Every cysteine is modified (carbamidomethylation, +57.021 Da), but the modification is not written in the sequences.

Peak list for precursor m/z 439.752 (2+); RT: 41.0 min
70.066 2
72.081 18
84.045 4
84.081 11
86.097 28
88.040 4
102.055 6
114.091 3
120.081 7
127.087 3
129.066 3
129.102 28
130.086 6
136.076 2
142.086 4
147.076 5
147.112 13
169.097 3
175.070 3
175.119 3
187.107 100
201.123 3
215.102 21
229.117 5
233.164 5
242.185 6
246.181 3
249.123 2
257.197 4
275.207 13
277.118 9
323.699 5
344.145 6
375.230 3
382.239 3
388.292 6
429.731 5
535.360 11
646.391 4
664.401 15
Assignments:
147.112 y1
275.207 y2
388.292 y3
535.360 y4
664.401 y5
382.239 y6(2+)
215.102 b2
344.145 b3
129.102 y1-H2O
130.086 y1-NH3
257.197 y2-H2O
646.391 y5-H2O
323.699 y5-H2O(2+)
88.040 a1
187.107 a2
201.123 int(VE-CO)
229.117 int(VE)
242.185 int(IK)
249.123 int(EF-CO)
277.118 int(EF)
72.081 V immonium
84.045 E-H2O immonium
84.081 K-NH3 immonium
86.097 L/I immonium
102.055 E immonium
120.081 F immonium
Likeliest peptide: DVEFIKK (secure)
Modified residues: none
Molecular formula: C41H67N9O12
Calculated mass: 877.4909 Da
Explained intensity: 88%
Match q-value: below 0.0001
Neutral mass: 877.489 Da

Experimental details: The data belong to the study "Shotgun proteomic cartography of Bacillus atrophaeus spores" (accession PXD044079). Sample organism: Bacillus atrophaeus ATCC 9372. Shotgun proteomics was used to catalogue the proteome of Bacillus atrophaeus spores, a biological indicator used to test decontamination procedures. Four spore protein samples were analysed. Recorded for this sample: strain: ATCC 9372; material: spores; extract: SDS-PAGE single band, trypsin digest. The sample was digested using trypsin. The data come from Q Exactive HF.